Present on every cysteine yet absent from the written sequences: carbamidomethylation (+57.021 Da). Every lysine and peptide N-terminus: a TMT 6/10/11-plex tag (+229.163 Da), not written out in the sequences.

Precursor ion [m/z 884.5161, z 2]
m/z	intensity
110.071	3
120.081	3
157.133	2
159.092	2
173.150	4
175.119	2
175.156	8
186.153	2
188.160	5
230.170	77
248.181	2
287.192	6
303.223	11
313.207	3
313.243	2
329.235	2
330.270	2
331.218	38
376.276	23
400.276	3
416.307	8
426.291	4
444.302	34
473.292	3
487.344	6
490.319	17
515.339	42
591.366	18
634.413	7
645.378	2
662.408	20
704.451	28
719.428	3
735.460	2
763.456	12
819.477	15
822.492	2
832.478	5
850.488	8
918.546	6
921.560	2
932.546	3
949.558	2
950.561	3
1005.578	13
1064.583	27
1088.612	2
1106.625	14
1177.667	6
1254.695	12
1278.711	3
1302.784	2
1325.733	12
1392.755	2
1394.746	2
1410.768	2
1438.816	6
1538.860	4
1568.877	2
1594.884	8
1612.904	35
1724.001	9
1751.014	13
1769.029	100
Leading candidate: TLAFTSVDLTNK
Confidence in the match: confident
Error: -0.4 ppm
Matched intensity: 63%
Bond coverage: 11 of 11
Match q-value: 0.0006
From protein: Acyl-coenzyme A thioesterase 13 (ACOT13, Q9NPJ3)
Taxon: Homo sapiens
Observed mass: 1767.018 Da
Order not fixed by the main ion series: none
Fragment ions: tag ion (230.170), b3 (515.339), b1 (331.218), b2 (444.302), y4 (704.451), b8 (1064.583), y1 (376.276), b4 (662.408), y3 (591.366), y2 (490.319), y5 (819.477), y8 (1106.625), y7 (1005.578), b5 (763.456), a1 (303.223), b6 (850.488), a2 (416.307), a4 (634.413), a3 (487.344), y6 (918.546), b9 (1177.667), b6-H2O (832.478), b2-H2O (426.291), b10 (1278.711), y2-NH3 (473.292), imm(F) (120.081), b7 (949.558), b11 (1392.755), a7 (921.560), a5 (735.460), a6 (822.492), y8-H2O (1088.612)

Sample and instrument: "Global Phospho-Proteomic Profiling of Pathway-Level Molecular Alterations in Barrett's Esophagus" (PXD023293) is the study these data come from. Organism: Homo sapiens. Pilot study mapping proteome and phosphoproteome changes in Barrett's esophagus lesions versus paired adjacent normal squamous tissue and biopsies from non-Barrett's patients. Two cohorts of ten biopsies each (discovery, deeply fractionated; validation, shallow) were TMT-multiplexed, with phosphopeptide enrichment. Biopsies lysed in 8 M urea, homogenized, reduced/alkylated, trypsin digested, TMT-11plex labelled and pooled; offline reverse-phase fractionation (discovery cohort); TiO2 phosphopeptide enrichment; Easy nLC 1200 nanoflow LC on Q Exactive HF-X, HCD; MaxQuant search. Recorded for this sample: material: esophageal biopsy; multiplexed: Barrett's esophagus, paired adjacent normal and non-Barrett's control biopsies. The digestion used trypsin. MS/MS acquired on Q Exactive HF-X. Charge deconvolution was applied to those fragments whose charge was readable.